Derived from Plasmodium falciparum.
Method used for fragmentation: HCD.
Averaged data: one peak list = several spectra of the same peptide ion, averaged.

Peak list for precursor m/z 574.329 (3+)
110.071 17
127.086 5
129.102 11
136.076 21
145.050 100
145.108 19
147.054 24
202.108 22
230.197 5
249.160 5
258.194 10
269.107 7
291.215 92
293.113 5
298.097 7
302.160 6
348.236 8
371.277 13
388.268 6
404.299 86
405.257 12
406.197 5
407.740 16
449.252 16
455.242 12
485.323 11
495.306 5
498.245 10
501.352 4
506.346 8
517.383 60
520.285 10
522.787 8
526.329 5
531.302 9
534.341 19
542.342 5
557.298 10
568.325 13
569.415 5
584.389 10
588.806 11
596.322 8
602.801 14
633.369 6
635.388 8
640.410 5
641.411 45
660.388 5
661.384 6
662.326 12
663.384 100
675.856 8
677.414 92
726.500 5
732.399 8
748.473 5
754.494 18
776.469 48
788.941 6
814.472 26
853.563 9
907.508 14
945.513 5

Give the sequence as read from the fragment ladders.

The precursor, m/z 574.329 with charge state 3+, has neutral mass 1719.965 Da.

y ions in order from the C-terminus, measured from water plus a proton (19.018):
y1 291.215: +272.197 = K(+144.10)
y2 404.299: +113.084 = L/I
y3 517.383: +113.084 = L/I
y 677.414: +160.031 = a gap, perhaps C + G
y 814.472: +137.058 = H
y 945.513: +131.041 = M
From the last y ion up to MH+: 775.46 = residues left unassigned

b fragments, read from the N-terminus, starting with one proton (1.007):
b1 258.194: +257.187 = L/I with the terminal +144.10
b2 371.277: +113.083 = L/I
b3 534.341: +163.064 = Y
b4 663.384: +129.043 = E
b5 776.469: +113.085 = L/I
b6 907.508: +131.039 = M

Combined: (itraq4)-LLYELMH[160.031]LLK(itraq4). These steps give only the mass of each gap. Mass does not tell L from I, so L stands for either.

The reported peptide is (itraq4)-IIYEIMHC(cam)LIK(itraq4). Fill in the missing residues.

160.031 = C(cam) (calculated 160.031)
The peptide's calculated mass is 1719.966 Da.

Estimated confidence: secure
Peak assignments: 291.215 -> y1, 404.299 -> y2, 517.383 -> y3, 677.414 -> y4, 814.472 -> y5, 407.740 -> y5^2, 945.513 -> y6, 675.856 -> y9^2, 732.399 -> y10^2, 258.194 -> b1, 371.277 -> b2, 534.341 -> b3, 663.384 -> b4, 776.469 -> b5, 907.508 -> b6, 522.787 -> b7^2, 602.801 -> b8^2, 660.388 -> y4-NH3, 230.197 -> a1, 506.346 -> a3, 635.388 -> a4, 748.473 -> a5, 568.325 -> parent-H2O^3, 269.107 -> internal MH, 293.113 -> internal YE, 298.097 -> internal HC(cam), 406.197 -> internal IYE, 110.071 -> immonium H, 136.076 -> immonium Y, 145.108 -> whole tag